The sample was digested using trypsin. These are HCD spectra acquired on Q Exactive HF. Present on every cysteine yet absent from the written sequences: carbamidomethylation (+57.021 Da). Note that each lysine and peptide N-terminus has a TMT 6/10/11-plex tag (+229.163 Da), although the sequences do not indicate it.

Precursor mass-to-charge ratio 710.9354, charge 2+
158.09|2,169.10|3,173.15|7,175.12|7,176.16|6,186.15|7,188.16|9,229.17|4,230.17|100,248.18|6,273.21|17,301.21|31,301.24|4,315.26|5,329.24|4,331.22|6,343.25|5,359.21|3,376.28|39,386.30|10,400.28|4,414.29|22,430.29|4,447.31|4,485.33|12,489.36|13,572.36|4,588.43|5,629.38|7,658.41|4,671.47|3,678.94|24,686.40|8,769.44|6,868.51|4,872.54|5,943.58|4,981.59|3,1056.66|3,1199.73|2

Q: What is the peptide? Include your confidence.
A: ALASNM[+15.9949]VLK
P(correct): 99%

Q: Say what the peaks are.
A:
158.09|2 ?,169.10|3 ?,173.15|7 ?,175.12|7 ?,176.16|6 ?,186.15|7 ?,188.16|9 ?,229.17|4 ?,230.17|100 whole tag,248.18|6 ?,273.21|17 a1,301.21|31 b1,301.24|4 ?,315.26|5 ?,329.24|4 ?,331.22|6 ?,343.25|5 ?,359.21|3 ?,376.28|39 y1,386.30|10 a2,400.28|4 ?,414.29|22 b2,430.29|4 ?,447.31|4 ?,485.33|12 b3,489.36|13 y2,572.36|4 b4,588.43|5 y3,629.38|7 ?,658.41|4 a5,671.47|3 y4-CH4SO,678.94|24 p-CH4SO²⁺,686.40|8 b5,769.44|6 b6-CH4SO,868.51|4 b7-CH4SO,872.54|5 y6-CH4SO,943.58|4 y7-CH4SO,981.59|3 b8-CH4SO,1056.66|3 y8-CH4SO,1199.73|2 ?

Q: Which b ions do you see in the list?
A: b1, b2, b3, b4 and b5.

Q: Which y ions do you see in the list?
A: y1, y2 and y3.